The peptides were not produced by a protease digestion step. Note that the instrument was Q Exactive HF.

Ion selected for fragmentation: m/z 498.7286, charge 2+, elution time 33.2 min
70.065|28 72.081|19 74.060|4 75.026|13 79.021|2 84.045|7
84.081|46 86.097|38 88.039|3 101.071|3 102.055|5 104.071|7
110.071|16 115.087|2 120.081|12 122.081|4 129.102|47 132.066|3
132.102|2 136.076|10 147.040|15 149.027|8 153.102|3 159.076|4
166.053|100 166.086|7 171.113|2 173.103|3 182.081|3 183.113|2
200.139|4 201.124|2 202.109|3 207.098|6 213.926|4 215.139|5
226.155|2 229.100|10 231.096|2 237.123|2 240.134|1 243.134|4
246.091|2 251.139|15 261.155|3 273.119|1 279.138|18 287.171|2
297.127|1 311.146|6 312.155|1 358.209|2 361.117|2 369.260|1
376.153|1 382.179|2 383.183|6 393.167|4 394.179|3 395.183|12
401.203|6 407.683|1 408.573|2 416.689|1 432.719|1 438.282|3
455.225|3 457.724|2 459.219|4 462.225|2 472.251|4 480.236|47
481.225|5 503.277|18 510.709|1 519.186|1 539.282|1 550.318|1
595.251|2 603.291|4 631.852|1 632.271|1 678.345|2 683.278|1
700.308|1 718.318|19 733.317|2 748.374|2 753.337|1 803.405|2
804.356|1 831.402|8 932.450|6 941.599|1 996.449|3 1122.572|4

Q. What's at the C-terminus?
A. Methionine (M)

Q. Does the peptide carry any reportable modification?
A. Yes. On the peptide: oxidation on M9.

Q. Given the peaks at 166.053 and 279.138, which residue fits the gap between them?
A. The step is 113.085; leucine or isoleucine (L/I) has residue mass 113.084 and matches it.

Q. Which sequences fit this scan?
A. KASANMDLM[Oxidation]
Est. probability: 99%

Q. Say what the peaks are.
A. Imm-K-NH3 = 84.081 | Imm-L/I = 86.097 | Imm-D = 88.039 | y1-CH4SO = 102.055 | y1 = 166.053 | b2-NH3 = 183.113 | b2 = 200.139 | y2-CH4SO = 215.139 | internal SAN = 273.119 | y2 = 279.138 | b3 = 287.171 | b4 = 358.209 | internal NMD = 361.117 | y3-H2O = 376.153 | b5-NH3 = 455.225 | b5 = 472.251 | b6 = 603.291 | b7-H2O = 700.308 | b7 = 718.318 | y7-CH4SO = 733.317 | a8 = 803.405 | y8-CH4SO = 804.356 | b8 = 831.402 | precursor = 996.449